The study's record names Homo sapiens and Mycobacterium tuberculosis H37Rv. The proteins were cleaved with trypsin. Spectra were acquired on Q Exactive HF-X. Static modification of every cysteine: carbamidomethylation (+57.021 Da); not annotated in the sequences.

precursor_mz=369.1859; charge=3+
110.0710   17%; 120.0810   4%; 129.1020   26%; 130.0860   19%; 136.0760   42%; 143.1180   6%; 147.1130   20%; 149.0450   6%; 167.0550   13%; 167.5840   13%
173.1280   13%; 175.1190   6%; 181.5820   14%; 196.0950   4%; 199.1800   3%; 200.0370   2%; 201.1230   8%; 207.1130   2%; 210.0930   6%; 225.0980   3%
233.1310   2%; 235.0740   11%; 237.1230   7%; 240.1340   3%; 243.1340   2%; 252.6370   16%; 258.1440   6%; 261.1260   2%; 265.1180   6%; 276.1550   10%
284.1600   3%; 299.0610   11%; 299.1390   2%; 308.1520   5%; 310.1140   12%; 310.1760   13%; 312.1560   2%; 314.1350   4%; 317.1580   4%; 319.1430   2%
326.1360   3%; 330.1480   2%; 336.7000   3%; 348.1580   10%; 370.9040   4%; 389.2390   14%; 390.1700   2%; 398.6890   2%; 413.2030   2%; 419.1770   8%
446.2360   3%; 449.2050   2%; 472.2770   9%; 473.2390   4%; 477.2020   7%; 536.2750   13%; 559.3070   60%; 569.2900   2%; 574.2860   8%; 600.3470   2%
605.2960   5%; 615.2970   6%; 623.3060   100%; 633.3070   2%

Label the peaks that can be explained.
147.1130: y1 +K
310.1760: y2 +Y
473.2390: y3 +Y
237.1230: y3^2
574.2860: y4 +T
225.0980: b2 +HS
181.5820: b3^2 +H
419.1770: b4 +G
210.0930: b4^2
633.3070: b6 +IT
317.1580: b6^2
398.6890: b7^2 +Y
129.1020: y1-18
130.0860: y1-17
615.2970: b6-18
308.1520: b6-18^2
110.0710: immonium H
136.0760: immonium Y

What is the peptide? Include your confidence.
HSHGITYYK
Chance of being right: 99%